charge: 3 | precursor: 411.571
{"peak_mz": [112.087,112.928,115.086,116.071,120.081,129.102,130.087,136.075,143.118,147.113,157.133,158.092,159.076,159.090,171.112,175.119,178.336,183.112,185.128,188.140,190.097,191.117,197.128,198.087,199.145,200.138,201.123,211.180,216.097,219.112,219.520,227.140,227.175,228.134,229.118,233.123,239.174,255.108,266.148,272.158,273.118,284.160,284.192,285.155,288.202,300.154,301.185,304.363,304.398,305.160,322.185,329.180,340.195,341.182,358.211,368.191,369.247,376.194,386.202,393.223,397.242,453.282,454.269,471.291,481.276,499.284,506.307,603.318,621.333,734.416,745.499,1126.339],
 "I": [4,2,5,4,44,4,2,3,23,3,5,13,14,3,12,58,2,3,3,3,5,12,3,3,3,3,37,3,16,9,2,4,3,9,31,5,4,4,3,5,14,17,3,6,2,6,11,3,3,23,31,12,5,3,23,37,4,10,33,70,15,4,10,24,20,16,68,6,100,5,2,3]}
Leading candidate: TGGIGIIDLAFR [99%]
Mods: none
Formula: C56H93N15O16
Theoretical neutral mass: 1231.6925 Da
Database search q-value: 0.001
Protein: Photosynthesis system II assembly factor Ycf48/Hcf136-like domain-containing protein (PCOR1329_LOCUS42179, A0ABN9TTD9)
Position in protein: 165-176
Precursor neutral mass: 1231.691 Da
Stretches of unproven order: T1-G2
Peak assignments: R-NH3 immonium = 112.087 | F immonium = 120.081 | int. GI-CO = 143.118 | int. LA-CO = 157.133 | y1-NH3+ = 158.092 | b2+ = 159.076 | int. GI = 171.112 | y1+ = 175.119 | int. LA = 185.128 | int. AF-CO = 191.117 | b3-H2O+ = 198.087 | int. ID-CO = 201.123 | b3+ = 216.097 | int. AF = 219.112 | int. II = 227.175 | int. GGI = 228.134 | int. ID = 229.118 | int. GGIG = 285.155 | int. DLA = 300.154 | a4+ = 301.185 | y2-NH3+ = 305.160 | y2+ = 322.185 | b4+ = 329.180 | b5-H2O+ = 368.191 | y3-NH3+ = 376.194 | b5+ = 386.202 | y3+ = 393.223 | a6+ = 471.291 | b6-H2O+ = 481.276 | b6+ = 499.284 | y4+ = 506.307 | y5-H2O+ = 603.318 | y5+ = 621.333 | y6+ = 734.416

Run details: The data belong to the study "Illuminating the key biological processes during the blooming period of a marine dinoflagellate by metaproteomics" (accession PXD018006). The sample was taken from Prorocentrum donghaiense. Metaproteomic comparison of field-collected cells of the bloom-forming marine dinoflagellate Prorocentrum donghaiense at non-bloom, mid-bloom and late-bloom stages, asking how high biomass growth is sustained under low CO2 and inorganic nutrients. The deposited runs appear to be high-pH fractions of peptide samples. enzyme=trypsin. The measurements used Q Exactive HF as the mass spectrometer and HCD for fragmentation.